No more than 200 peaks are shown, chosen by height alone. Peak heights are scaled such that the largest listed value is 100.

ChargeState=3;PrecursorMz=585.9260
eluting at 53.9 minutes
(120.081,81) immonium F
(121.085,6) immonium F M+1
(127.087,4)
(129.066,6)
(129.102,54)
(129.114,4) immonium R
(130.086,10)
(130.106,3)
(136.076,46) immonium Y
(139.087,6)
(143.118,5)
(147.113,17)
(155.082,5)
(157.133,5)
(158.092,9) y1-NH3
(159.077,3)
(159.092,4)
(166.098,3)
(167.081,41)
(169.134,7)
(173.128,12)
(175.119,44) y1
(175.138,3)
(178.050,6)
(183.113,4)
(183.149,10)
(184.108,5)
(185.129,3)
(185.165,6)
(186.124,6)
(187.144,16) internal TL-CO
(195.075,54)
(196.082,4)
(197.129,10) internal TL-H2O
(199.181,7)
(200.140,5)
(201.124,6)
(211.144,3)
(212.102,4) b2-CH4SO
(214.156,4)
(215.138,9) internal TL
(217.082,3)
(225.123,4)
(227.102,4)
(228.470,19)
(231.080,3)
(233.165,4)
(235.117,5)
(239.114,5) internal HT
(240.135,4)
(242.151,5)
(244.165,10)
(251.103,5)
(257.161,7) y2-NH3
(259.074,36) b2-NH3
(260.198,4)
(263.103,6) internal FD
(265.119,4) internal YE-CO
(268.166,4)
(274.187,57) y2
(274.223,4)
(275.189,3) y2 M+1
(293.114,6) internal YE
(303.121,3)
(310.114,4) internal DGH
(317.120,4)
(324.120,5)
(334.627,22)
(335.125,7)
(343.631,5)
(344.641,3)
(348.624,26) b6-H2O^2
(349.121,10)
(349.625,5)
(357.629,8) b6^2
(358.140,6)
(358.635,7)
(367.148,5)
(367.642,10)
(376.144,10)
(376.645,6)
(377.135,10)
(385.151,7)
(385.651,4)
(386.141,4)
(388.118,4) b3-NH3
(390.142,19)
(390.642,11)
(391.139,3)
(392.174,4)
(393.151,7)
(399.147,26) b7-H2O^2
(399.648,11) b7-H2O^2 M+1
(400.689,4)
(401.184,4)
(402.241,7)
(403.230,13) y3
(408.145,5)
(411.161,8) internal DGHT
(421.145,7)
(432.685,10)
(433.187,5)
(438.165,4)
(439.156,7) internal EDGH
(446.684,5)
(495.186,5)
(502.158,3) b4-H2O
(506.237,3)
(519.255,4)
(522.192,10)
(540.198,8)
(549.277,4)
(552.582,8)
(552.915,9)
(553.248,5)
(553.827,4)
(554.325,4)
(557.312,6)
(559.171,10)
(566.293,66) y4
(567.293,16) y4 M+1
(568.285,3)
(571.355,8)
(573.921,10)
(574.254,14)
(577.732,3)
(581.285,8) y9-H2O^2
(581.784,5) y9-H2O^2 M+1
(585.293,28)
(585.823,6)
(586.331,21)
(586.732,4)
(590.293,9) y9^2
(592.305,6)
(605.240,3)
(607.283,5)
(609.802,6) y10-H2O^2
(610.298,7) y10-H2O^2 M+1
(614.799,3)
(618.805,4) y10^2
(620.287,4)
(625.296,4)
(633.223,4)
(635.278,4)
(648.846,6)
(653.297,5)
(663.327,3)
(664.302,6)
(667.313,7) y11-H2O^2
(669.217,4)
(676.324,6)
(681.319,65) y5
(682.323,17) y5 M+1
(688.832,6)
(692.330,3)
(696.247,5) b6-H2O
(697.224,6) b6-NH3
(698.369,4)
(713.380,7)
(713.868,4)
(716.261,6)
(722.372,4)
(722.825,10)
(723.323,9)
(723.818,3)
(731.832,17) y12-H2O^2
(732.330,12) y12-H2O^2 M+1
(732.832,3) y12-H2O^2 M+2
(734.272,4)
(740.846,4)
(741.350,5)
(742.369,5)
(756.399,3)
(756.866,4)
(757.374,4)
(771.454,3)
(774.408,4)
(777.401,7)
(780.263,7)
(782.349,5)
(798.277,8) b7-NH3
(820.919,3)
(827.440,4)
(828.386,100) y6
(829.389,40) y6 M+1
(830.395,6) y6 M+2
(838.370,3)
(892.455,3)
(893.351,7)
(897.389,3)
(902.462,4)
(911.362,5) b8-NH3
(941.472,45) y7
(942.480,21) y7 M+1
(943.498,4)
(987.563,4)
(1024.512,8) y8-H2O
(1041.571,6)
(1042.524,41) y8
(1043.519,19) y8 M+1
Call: QM[+15.9949]EDGHTLFDYEVR (confidence 0.99)
PTMs: oxidation on M2
Molecular formula: C75H110N20O27S
Bonds covered: 10 of 13
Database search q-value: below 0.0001
Protein: E3 ubiquitin-protein ligase UHRF1 (UHRF1, Q96T88)
Protein positions: 51-64
Precursor neutral mass: 1754.756 Da
Order not fixed by the main ion series: Q1-D4

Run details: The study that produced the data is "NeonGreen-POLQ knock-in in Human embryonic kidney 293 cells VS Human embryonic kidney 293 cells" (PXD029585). The sample was prepared from Homo sapiens. Sample details: strain: HEK-293T; material: nuclear extract; extract: mNeonGreen-Trap immunoprecipitation. Proteins were proteolysed with trypsin. Instrument and fragmentation method: Orbitrap Exploris 480, HCD.